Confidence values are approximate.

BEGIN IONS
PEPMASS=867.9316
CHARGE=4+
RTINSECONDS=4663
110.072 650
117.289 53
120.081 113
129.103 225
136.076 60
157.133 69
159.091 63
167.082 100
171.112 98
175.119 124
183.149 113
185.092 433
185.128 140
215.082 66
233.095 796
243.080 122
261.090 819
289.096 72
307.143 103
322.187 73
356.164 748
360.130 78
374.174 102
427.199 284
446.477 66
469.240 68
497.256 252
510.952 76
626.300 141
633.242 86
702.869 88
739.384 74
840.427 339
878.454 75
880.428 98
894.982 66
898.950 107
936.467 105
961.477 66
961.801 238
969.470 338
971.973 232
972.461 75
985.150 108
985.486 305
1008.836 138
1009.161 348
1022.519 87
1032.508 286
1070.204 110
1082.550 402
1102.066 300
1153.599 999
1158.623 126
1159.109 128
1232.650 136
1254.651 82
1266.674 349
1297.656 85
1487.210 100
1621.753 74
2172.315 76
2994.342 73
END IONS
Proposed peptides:
1. EMLAAAC[Carbamidomethyl]QMFLGKTEAEIAHIALETLEGHQR (prob. 99%)
Elemental formula: C149H242N42O47S3
Monoisotopic mass: 3467.7000 Da
Matched intensity: 70%
Cleavages seen: 17 of 30
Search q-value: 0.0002
Taxon: Homo sapiens
Stretches of unproven order: E1-M2, C7-Q8, M9-F10, G12-H20, G28-Q30
Peak labels:
y10 1153.60
b2 261.09
a2 233.10
b3-H2O 356.16
H immonium 110.07
y9 1082.55
y11 1266.67
y7 840.43
y8 969.47
y26³⁺ iso1 985.49
y20²⁺ 1102.07
y28³⁺ 1032.51
b4-H2O 427.20
y4 497.26
y5 626.30
int. LA 185.13
y27³⁺ 1008.84
y21²⁺ 1158.62
y1 175.12
b2-H2O 243.08
F immonium 120.08
y29³⁺ 1070.20
y26³⁺ 985.15
b3 374.17
int. LG 171.11
y23²⁺ 1297.66
int. AC[Carbamidomethyl]Q 360.13
y6 739.38
int. IAH 322.19
int. C[Carbamidomethyl]Q 289.10
int. LA-CO 157.13
y25³⁺ 961.48

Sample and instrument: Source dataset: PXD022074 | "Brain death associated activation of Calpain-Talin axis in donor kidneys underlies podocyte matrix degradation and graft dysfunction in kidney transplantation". Sample: Homo sapiens. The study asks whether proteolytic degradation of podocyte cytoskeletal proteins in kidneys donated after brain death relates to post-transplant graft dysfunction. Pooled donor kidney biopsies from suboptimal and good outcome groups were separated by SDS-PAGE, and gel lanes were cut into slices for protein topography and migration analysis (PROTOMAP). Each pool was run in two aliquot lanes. The sample: run type: fraction series; material: kidney cortex biopsy, pooled; fraction: gel slice 14. The enzyme used for digestion was trypsin. The mass spectrometer used for acquisition was Q Exactive HF.